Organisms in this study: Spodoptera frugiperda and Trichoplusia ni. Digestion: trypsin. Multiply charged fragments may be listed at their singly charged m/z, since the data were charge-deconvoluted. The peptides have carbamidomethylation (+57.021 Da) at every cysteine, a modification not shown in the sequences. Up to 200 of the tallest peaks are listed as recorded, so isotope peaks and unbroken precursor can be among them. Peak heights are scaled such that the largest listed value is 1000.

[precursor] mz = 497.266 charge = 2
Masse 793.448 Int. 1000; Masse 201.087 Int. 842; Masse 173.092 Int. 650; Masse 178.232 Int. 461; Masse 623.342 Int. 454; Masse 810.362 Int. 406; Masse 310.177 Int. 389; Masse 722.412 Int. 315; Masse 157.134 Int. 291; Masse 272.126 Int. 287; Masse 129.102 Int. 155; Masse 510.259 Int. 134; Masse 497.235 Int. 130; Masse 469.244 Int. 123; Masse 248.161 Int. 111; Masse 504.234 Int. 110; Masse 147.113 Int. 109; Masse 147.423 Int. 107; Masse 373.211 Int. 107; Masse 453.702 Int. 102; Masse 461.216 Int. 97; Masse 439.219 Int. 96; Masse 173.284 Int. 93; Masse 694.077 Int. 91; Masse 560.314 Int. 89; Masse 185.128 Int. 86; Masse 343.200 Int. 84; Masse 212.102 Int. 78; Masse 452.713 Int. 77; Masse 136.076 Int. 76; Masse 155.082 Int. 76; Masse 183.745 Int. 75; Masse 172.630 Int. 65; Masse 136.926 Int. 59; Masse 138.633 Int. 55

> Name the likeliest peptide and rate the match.
AEAVIAEYK - firm

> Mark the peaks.
129.102 is y1-H2O; 136.076 is imm. Y; 147.113 is y1; 157.134 is internal IA-CO; 173.092 is a2; 185.128 is internal IA; 201.087 is b2; 272.126 is b3; 310.177 is y2; 439.219 is y3; 510.259 is y4; 623.342 is y5; 722.412 is y6; 793.448 is y7

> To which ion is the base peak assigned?
m/z 793.448 is y7: the last 7 residues (AVIAEYK), charge 1+.

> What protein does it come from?
SFRICE_002418 (SFRICE_002418, A0A2H1WJ47, Spodoptera frugiperda), residues 171 to 179 (not unique: other genes encoding it, 2).